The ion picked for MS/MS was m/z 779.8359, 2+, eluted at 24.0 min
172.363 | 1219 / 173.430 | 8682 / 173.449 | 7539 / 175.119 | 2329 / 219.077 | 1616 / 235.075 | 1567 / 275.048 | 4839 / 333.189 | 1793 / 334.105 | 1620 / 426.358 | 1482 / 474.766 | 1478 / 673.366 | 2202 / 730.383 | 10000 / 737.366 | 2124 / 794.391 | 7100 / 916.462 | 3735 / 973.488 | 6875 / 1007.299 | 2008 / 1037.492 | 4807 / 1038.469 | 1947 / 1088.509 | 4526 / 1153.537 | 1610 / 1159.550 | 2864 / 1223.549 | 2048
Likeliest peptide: TSM(ox)ADGWGGSM(ox)IGTR
Assignment confidence: 90%
Modifications: oxidation on M3 and oxidation on M11
Formula: C62H99N19O24S2
Theoretical neutral mass: 1557.6552 Da
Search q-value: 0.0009
Source protein: Carbon monoxide dehydrogenase (cooS1, Q189R4)
Protein's organism: Clostridioides difficile
Ion assignments:
- 175.119: y1
- 333.189: y3
- 334.105: internal-M(ox)AD
- 673.366: y7-CH4SO
- 730.383: y8-CH4SO
- 737.366: y7
- 794.391: y8
- 916.462: y9-CH4SO
- 973.488: y10-CH4SO
- 1037.492: y10
- 1159.550: y12-CH4SO
- 1223.549: y12

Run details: Organism of origin: Clostridioides difficile 630. Conditions of this sample: strain: 630; material: cell lysate; extract: RNA-bait pull-down eluate (streptavidin beads). Peptides were generated by digestion with trypsin. Measured on Orbitrap Fusion (HCD).